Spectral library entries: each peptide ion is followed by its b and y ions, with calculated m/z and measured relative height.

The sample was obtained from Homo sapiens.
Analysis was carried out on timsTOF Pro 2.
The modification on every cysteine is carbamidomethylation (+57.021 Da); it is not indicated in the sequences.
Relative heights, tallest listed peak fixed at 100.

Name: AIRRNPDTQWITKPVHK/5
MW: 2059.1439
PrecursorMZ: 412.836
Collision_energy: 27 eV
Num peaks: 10
284.172 90 y2
306.190 94 b5++
354.717 75 b6++
355.221 88 y6++
383.240 48 y3
412.230 91 b7++
480.293 94 y4
504.803 100 y8++
708.426 70 b6
822.520 39 y7

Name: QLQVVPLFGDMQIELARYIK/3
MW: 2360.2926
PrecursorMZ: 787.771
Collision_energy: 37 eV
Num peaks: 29
242.150 24 b2
260.197 28 y2
370.208 47 b3
423.260 31 y3
469.277 58 b4
568.345 48 b5
579.361 39 y4
632.858 33 y10++
650.398 30 y5
665.398 21 b6
690.371 35 y11++
718.882 37 y12++
763.482 46 y6
792.416 37 y13++
848.958 25 y14++
892.525 59 y7
897.485 100 y15++
925.551 28 b8
947.019 98 y16++
970.027 35 b17++
982.572 9 b9
996.553 58 y17++
1005.609 31 y8
1051.559 41 b18++
1060.582 30 y18++
1133.668 27 y9
1228.639 16 b11
1264.708 30 y10
1583.825 6 y13

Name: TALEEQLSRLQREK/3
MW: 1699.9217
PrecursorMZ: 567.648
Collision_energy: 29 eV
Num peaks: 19
286.176 15 b3
415.219 16 b4
415.254 19 y6++
432.257 10 y3
458.770 14 y7++
514.772 19 b9++
515.312 22 y8++
544.261 13 b5
560.315 2 y4
571.314 9 b10++
579.341 25 y9++
635.344 14 b11++
643.862 32 y10++
673.399 14 y5
708.384 76 y11++
764.926 100 y12++
777.915 3 b13++
785.404 17 b7
800.444 30 y13++

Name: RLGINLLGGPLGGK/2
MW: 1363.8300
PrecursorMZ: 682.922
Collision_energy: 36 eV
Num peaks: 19
261.156 53 y3
440.298 43 b4
471.293 24 y5
528.314 51 y6
554.341 40 b5
585.336 41 y7
667.425 36 b6
698.420 37 y8
780.509 19 b7
811.504 49 y9
837.531 43 b8
894.552 100 b9
925.547 36 y10
991.605 14 b10
1095.652 25 y12
1104.689 35 b11
1161.710 24 b12
1208.736 23 y13
1218.732 10 b13

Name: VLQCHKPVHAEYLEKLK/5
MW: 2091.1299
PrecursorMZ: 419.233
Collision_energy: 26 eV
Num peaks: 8
260.197 100 y2
388.292 57 y3
517.334 55 y4
565.814 46 y9++
630.419 94 y5
793.482 70 y6
922.524 88 y7
993.562 37 y8

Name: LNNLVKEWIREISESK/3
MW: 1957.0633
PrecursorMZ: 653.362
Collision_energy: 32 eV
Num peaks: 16
234.145 50 y2
342.177 57 b3
450.219 59 y4
455.261 64 b4
554.330 44 b5
574.309 46 y9++
692.346 74 y6
702.878 91 y11++
752.412 91 y12++
808.954 66 y13++
848.447 38 y7
862.970 84 b14++
865.975 100 y14++
906.486 74 b15++
922.997 64 y15++
1147.611 72 y9

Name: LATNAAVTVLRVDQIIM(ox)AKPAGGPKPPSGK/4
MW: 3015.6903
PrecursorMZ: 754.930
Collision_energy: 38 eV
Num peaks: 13
388.219 50 y4
400.219 100 b4
485.272 54 y5
496.780 89 y11++
542.293 20 b6
560.827 46 y12++
613.367 41 y6
641.362 19 b7
742.409 86 b8
846.977 48 y17++
954.025 77 y19++
992.552 33 y11
1451.804 30 y15

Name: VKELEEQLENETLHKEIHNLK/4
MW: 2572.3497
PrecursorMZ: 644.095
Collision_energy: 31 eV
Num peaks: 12
428.724 65 b7++
606.809 100 b10++
616.859 68 y10++
681.380 89 y11++
728.383 36 b6
738.402 85 y12++
753.425 41 y6
802.923 83 y13++
856.441 52 b7
859.465 62 y14++
969.525 32 b8
1018.579 74 y8